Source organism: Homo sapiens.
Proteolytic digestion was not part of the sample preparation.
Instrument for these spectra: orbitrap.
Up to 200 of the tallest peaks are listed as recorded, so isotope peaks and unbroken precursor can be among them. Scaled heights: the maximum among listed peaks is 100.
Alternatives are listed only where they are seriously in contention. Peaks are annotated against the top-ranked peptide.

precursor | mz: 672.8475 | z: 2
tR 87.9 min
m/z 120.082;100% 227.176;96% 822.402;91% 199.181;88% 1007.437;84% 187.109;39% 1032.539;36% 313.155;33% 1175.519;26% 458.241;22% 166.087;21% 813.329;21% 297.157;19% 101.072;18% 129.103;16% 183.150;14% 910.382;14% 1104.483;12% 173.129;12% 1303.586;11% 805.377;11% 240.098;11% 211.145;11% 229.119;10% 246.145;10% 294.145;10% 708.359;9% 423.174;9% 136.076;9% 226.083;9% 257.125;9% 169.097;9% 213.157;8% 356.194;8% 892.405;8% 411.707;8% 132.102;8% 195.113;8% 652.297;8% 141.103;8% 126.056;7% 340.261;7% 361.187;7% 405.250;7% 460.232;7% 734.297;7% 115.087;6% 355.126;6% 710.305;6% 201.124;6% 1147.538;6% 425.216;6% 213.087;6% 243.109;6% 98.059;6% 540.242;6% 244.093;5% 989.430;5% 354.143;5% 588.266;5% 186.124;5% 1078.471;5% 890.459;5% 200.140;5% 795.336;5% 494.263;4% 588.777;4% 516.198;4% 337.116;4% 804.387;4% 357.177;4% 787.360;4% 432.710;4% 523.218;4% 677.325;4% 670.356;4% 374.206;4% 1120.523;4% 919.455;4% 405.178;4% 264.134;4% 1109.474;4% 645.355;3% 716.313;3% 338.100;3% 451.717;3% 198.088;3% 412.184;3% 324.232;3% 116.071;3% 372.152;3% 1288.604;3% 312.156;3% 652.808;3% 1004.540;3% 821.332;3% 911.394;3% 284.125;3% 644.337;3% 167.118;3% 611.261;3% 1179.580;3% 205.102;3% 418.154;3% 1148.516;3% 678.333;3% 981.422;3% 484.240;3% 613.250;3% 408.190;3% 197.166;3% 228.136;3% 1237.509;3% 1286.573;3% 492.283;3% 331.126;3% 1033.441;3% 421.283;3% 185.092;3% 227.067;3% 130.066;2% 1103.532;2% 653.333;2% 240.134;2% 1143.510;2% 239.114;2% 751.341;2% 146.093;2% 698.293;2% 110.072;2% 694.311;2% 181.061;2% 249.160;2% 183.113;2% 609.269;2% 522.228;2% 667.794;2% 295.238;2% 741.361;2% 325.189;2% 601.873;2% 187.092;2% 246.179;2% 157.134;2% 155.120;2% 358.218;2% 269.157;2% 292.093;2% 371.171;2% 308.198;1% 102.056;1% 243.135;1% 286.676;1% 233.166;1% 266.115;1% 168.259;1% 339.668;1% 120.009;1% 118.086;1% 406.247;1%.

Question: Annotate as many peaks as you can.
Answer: {"102.056": "immonium E", "120.082": "immonium F", "136.076": "immonium Y", "166.087": "y1", "313.155": "y2", "325.189": "internal-NPL", "331.126": "internal-SEN", "405.250": "b3", "411.707": "b7²⁺", "451.717": "b8-NH3²⁺", "460.232": "b8²⁺", "492.283": "b4", "708.359": "b6", "804.387": "b7-H2O", "805.377": "b7-NH3", "822.402": "b7", "919.455": "b8", "1004.540": "a9", "1032.539": "b9"}

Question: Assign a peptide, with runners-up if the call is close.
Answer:
1) KYLSSENPLFF	99%

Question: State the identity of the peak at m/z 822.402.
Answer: m/z 822.402 is b7: the first 7 residues (KYLSSEN), charge 1+.